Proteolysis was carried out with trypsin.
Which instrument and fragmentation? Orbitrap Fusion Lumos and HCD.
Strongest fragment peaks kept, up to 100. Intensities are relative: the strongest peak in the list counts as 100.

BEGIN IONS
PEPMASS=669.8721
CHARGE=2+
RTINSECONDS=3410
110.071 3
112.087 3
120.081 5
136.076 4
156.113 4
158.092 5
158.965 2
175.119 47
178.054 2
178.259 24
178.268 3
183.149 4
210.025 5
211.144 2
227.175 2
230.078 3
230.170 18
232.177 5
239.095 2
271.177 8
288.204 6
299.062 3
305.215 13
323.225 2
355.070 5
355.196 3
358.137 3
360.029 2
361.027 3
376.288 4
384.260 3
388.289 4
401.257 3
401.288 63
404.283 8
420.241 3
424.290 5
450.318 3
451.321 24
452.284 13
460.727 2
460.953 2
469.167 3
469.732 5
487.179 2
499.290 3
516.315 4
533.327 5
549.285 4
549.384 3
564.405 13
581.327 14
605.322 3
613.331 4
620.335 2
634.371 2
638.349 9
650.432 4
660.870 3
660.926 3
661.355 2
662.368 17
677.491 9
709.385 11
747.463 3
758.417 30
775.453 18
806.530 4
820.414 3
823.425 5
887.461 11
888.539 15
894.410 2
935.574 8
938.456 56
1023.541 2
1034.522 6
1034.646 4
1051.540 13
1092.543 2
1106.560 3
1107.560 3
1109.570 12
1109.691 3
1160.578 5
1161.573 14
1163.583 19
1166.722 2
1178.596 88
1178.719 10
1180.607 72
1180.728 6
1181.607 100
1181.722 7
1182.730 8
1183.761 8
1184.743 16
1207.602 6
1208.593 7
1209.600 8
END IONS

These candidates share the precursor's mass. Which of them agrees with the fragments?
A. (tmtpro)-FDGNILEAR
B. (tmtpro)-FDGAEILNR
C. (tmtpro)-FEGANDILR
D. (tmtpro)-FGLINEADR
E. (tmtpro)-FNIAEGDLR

Best fit: C

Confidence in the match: confident, 99%
Fragment assignments:
y3: 401.288
b6: 938.456
y1: 175.119
y7: 758.417
b2: 581.327
b7: 1051.540
b1: 452.284
whole tag: 305.215
b4: 709.385
y8: 887.461
b3: 638.349
y2-NH3: 271.177
b7-NH3: 1034.522
y2: 288.204
Imm-F: 120.081
a1: 424.290
b5: 823.425
y1-NH3: 158.092
y5-NH3: 613.331
y4: 516.315
int(GAND): 358.137
y3-NH3: 384.260
prec-H2O++: 660.870
Imm-R-NH3: 112.087
y4-NH3: 499.290
a7: 1023.541
prec-NH3++: 661.355
b3-H2O: 620.335